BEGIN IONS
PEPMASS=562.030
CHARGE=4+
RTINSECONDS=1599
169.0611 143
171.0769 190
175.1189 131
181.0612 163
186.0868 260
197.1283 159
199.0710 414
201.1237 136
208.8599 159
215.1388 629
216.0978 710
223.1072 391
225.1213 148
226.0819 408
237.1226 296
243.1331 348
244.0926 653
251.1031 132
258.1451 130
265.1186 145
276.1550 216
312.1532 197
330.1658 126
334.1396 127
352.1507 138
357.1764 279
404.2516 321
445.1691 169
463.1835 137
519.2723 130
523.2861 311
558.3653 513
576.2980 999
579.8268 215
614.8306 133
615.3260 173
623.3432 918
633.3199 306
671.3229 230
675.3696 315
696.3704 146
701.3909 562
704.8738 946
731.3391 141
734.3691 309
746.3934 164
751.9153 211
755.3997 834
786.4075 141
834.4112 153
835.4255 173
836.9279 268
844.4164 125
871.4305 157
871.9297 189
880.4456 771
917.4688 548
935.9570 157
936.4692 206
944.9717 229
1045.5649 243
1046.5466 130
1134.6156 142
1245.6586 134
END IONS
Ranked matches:
* NELESYTYSLKNQVGDKEK (prob. 99%)
Modifications: none
Chemical formula: C97H153N25O36
Calculated mass: 2244.0910 Da
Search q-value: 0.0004
Neutral mass: 2244.091 Da
Fragment ions: 201.1237 is internal-SL, 215.1388 is internal-EL-CO, 216.0978 is a2, 223.1072 is internal-SY-CO, 225.1213 is internal-EL-H2O, 226.0819 is b2-H2O, 237.1226 is internal-YT-CO, 243.1331 is internal-EL, 244.0926 is b2, 251.1031 is internal-SY, 258.1451 is y2-H2O, 265.1186 is internal-YT, 276.1550 is y2, 312.1532 is internal-LES-H2O, 330.1658 is internal-LES, 334.1396 is internal-SYT-H2O, 352.1507 is internal-SYT, 357.1764 is b3, 404.2516 is y3, 519.2723 is y4, 523.2861 is y9++, 576.2980 is y5, 579.8268 is y10++, 614.8306 is y11-NH3++, 623.3432 is y11++, 675.3696 is y6, 704.8738 is y12++, 746.3934 is y13-H2O++, 755.3997 is y13++, 836.9279 is y14++, 871.9297 is y15-NH3++, 880.4456 is y15++, 917.4688 is y8, 935.9570 is y16-H2O++, 944.9717 is y16++, 1045.5649 is y9

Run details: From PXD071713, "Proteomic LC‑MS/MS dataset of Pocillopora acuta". Organism: Pocillopora acuta. The study asks which coral proteins change at the onset of metamorphosis, from swimming planula to the metamorphosis-committed settler (stage 4). Pools of larvae from distinct brooding Pocillopora acuta parent colonies were sampled at both stages to consider maternal carry-over effects. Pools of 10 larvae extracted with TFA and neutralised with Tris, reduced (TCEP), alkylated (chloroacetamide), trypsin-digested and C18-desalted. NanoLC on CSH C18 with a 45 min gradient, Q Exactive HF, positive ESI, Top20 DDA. The sample: material: whole larvae (pool of 10); time: planula larva. The proteins were cleaved with trypsin. The mass spectrometer used was Q Exactive HF, with HCD as the fragmentation method.